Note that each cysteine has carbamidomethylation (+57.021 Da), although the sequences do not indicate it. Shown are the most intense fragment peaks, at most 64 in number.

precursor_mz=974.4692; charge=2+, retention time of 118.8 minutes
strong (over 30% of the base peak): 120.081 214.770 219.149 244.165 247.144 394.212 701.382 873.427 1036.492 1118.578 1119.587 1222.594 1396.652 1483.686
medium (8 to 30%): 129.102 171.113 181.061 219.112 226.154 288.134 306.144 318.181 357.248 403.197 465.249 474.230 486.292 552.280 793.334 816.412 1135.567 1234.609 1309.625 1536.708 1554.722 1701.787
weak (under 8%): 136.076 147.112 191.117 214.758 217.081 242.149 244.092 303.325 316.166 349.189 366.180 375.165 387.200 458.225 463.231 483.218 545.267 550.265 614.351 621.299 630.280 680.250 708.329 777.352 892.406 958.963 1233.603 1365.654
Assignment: FVFASSSSVYGDSQELPK (0.99)
Mods: none; Formula: C88H130N20O30; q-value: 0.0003; Measured neutral mass: 1946.924 Da; Stretches of unproven order: F1-V2
Ions assigned:
immonium F	120.081
y1-H2O	129.102
immonium Y	136.076
y1	147.112
int(FA-CO)	191.117
int(FA)	219.112
a2	219.149
y2-H2O	226.154
y2	244.165
b2	247.144
int(FAS-H2O)	288.134
int(FAS)	306.144
int(VFA)	318.181
y3	357.248
b3	394.212
int(SQEL)	458.225
b4	465.249
y4	486.292
b5	552.280
y5	614.351
b6-H2O	621.299
y6	701.382
b7-H2O	708.329
y7	816.412
y8	873.427
y9	1036.492
y10	1135.567
y11	1222.594
y12	1309.625
y13	1396.652
y14	1483.686
y15-H2O	1536.708
y15	1554.722
y16	1701.787

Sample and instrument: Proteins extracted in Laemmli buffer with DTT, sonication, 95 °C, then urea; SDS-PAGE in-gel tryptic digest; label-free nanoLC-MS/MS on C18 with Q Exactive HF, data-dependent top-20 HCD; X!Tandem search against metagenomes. Recorded for this sample: organism: microbial mat metagenome (Epsilon- and Gammaproteobacteria); material: filamentous microbial biofilm; setting: shallow-water marine gas vent, about 3 m depth; extract: total protein, Laemmli buffer and urea, in-gel trypsin digest; method: label-free nanoLC-MS/MS, C18, Q Exactive HF, data-dependent acquisition. Cleavage enzyme: trypsin.